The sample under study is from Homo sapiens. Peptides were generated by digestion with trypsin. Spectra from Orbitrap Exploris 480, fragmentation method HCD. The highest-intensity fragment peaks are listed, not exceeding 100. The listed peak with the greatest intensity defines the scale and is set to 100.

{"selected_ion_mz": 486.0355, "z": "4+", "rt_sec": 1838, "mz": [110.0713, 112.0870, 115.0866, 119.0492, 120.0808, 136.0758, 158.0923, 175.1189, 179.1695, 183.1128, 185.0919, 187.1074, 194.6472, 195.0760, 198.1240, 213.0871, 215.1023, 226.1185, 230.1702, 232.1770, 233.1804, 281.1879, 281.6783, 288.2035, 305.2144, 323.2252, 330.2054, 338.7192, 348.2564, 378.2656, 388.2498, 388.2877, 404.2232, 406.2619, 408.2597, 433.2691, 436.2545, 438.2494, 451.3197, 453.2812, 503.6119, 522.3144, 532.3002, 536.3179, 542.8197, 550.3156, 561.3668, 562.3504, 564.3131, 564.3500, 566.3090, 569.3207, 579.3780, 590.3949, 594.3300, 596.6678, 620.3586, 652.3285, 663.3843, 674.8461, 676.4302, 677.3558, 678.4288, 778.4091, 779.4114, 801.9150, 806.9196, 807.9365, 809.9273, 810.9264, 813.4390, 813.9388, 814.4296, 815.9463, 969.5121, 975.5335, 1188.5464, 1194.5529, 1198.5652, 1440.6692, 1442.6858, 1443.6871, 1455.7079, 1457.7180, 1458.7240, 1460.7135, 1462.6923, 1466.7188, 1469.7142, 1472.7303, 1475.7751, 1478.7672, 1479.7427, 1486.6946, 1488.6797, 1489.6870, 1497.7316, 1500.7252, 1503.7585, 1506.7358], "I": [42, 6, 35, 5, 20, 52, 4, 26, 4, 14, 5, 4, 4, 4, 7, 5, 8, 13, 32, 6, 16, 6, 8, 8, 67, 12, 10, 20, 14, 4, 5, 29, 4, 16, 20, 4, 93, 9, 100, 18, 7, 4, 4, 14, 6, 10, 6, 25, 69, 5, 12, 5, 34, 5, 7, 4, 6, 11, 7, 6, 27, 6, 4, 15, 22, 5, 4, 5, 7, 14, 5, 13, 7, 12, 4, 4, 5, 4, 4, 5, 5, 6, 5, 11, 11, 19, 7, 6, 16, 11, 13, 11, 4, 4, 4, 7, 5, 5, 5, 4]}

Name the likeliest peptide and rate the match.
[TMTpro]-MTDK[TMTpro]CFRK[TMTpro]
Assignment confidence: 0.98

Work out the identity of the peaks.
112.0870 immonium R-NH3 | 120.0808 immonium F | 305.2144 cleaved tag | 408.2597 a1 | 436.2545 b1 | 451.3197 y1 | 542.8197 b4 2+ | 590.3949 y2-NH3 | 594.3300 b5 2+ | 652.3285 b3